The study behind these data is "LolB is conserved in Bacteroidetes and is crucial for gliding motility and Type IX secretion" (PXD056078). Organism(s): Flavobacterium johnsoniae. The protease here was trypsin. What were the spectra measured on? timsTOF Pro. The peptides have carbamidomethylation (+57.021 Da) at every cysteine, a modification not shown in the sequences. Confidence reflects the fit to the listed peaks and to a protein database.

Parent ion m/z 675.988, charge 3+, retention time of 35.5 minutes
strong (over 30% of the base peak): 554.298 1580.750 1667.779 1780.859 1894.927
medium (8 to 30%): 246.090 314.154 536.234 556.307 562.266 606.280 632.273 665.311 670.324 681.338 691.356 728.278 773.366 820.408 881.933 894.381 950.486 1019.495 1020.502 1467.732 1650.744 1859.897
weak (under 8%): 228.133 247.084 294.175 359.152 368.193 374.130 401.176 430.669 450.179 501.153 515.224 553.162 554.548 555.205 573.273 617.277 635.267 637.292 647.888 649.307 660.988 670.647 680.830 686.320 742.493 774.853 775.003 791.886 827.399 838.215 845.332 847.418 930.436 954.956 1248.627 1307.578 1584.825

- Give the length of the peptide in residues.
  A total of 17 residues.

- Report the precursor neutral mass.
  2024.942 Da; that is (m/z − 1.00728) times 3.

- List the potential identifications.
  MNLSGYNNLAQEHPYFK [firm, 99%]

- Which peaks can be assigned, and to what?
  228.133 -> internal NL | 246.090 -> b2 | 554.298 -> y4 | 670.324 -> precursor-NH3^3 | 680.830 -> y11^2 | 691.356 -> y5 | 820.408 -> y6 | 881.933 -> y15-H2O^2 | 894.381 -> b8 | 930.436 -> y7-H2O | 1019.495 -> y8 | 1580.750 -> y13 | 1650.744 -> y14-NH3 | 1667.779 -> y14 | 1780.859 -> y15 | 1894.927 -> y16

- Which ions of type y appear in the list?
  y4, y5, y6, y8, y11, y13, y14, y15 and y16.

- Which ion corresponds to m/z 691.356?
  That peak, m/z 691.356, is y5: the last 5 residues (HPYFK), charge 1+.